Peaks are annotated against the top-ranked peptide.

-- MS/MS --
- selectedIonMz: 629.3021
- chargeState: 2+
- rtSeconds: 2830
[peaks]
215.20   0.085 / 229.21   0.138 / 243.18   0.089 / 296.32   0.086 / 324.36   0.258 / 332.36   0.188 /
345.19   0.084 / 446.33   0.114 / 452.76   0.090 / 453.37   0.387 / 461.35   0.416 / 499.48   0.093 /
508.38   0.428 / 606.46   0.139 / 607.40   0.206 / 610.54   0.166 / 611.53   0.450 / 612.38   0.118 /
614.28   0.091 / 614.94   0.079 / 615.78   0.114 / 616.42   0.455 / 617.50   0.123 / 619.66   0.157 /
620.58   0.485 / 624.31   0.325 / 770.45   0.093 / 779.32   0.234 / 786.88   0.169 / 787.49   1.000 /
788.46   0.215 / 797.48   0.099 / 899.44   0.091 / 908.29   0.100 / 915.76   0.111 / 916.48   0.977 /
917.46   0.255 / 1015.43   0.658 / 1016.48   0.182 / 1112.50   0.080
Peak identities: 787.49 [y6], 916.48 [y7], 1015.43 [y8], 620.58 [precursor-H2O²⁺], 616.42 [b5-H2O], 508.38 [y8²⁺], 461.35 [y4], 453.37 [b4-H2O], 624.31 [y5], 324.36 [b3-H2O], 917.46 [y7 M+1], 779.32 [b6-H2O], 788.46 [y6 M+1], 607.40 [y5-NH3], 332.36 [y3], 1016.48 [y8 M+1], 606.46 [a5 or y5-H2O], 617.50 [b5-H2O M+1], 797.48 [b6], 770.45 [y6-NH3], 899.44 [y7-NH3], 243.18 [b2], 215.20 [a2]
Top candidate: EIVEYYEANK, almost certain, 99%
Elemental formula: C57H84N12O20
Monoisotopic mass: 1256.5925 Da
Error: -2.3 ppm
Intensity explained: 77%
Backbone bonds with an ion: 6 of 9
Source protein: Basic membrane protein (BB_0108, O51135)
Protein positions: 153-162
Protein's organism: Borreliella burgdorferi
Measured neutral mass: 1256.590 Da

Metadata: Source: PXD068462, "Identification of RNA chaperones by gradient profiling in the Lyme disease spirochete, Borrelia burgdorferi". Sample origin: Borreliella burgdorferi. Cell lysate separated on 10-40% glycerol gradient into 20 fractions; filter-aided SDS/urea digestion with trypsin, C18 desalting; nanoAcquity BEH C18 nanoLC, LTQ Orbitrap Velos, top-10 data-dependent CID, label-free. Sample conditions: run type: fraction series; strain: B31-5A4; material: cell lysate; medium: BSK-II medium; extract: glycerol gradient 10-40% fraction; fraction: fraction 1. Protease: trypsin. Mass spectrometer: LTQ Orbitrap Velos. Fragmentation method: CID. MS2 resolution: low (0.5 m/z tolerance).